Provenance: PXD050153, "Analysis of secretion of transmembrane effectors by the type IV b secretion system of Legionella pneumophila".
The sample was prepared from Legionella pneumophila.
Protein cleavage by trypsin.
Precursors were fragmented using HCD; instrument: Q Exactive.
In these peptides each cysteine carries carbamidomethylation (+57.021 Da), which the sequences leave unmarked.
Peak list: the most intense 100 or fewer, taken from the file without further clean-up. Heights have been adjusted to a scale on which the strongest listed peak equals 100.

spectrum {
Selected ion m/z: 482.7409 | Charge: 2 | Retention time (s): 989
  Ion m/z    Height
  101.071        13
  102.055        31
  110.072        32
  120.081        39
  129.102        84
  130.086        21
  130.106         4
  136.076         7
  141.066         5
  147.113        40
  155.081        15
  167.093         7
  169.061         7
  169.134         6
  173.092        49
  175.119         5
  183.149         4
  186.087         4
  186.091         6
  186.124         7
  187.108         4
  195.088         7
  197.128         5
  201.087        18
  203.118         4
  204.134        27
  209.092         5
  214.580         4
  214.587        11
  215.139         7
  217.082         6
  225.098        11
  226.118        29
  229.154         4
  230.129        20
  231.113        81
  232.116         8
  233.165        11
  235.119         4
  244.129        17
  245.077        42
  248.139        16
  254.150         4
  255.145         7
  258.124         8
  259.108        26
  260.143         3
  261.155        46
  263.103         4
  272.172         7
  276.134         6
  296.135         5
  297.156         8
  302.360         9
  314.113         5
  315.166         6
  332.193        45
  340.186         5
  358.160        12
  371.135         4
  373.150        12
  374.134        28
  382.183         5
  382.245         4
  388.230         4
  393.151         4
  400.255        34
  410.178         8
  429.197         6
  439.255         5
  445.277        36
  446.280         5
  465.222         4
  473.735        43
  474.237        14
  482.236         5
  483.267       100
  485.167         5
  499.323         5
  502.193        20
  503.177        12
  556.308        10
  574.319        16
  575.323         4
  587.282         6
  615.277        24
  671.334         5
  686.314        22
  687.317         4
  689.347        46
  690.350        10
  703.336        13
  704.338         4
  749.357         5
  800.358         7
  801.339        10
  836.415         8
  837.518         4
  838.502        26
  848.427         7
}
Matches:
  QFDELANK [99%]
Elemental formula: C42H65N11O15 | Mass error: +1.1 ppm | Bond coverage: 7 of 7 | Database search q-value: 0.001 | Observed mass: 963.467 Da | Residues whose order the peaks leave open: none
Identified fragments: 147.113 [y1], 261.155 [y2], 332.193 [y3], 445.277 [y4], 574.319 [y5], 689.347 [y6], 836.415 [y7], 276.134 [b2], 129.102 [y1-H2O], 130.086 [y1-NH3], 244.129 [y2-NH3], 315.166 [y3-NH3], 556.308 [y5-H2O], 671.334 [y6-H2O], 258.124 [b2-H2O], 259.108 [b2-NH3], 373.150 [b3-H2O], 374.134 [b3-NH3], 502.193 [b4-H2O], 503.177 [b4-NH3], 615.277 [b5-H2O], 686.314 [b6-H2O], 800.358 [b7-H2O], 801.339 [b7-NH3], 101.071 [a1], 248.139 [a2], 473.735 [parent-H2O++], 186.087 [int. AN], 217.082 [int. DE-CO], 245.077 [int. DE], 263.103 [int. FD], 358.160 [int. DEL], 429.197 [int. DELA], 102.055 [immonium E], 120.081 [immonium F], 130.106 [y1-H2O iso1], 446.280 [y4 iso1], 474.237 [parent-H2O++ iso1], 575.323 [y5 iso1], 687.317 [b6-H2O iso1], 690.350 [y6 iso1]